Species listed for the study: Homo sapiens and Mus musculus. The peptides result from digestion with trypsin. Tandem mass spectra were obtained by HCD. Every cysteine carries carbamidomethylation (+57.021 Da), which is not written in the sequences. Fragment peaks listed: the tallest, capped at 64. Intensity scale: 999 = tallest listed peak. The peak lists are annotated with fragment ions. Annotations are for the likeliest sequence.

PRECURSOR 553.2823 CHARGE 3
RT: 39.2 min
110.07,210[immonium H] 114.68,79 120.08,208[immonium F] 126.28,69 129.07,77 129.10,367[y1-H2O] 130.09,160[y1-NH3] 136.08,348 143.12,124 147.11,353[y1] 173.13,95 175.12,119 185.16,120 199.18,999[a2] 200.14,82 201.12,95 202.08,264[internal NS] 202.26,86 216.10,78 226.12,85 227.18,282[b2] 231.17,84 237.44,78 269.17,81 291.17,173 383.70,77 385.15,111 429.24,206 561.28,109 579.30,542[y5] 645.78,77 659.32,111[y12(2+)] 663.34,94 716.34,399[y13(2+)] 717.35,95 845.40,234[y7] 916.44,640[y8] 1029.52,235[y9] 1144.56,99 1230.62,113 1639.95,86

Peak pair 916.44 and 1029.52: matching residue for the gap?
The interval measures 113.08 and matches leucine or isoleucine (L/I), residue mass 113.08.

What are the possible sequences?
LLNSSNIAEHPGFMK - 99%

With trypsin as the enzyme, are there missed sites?
Zero.

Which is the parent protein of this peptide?
CCR4-NOT transcription complex subunit 10 (CNOT10, Q9H9A5, Homo sapiens), residues 272 to 286 (not unique: other genes encoding it, 1).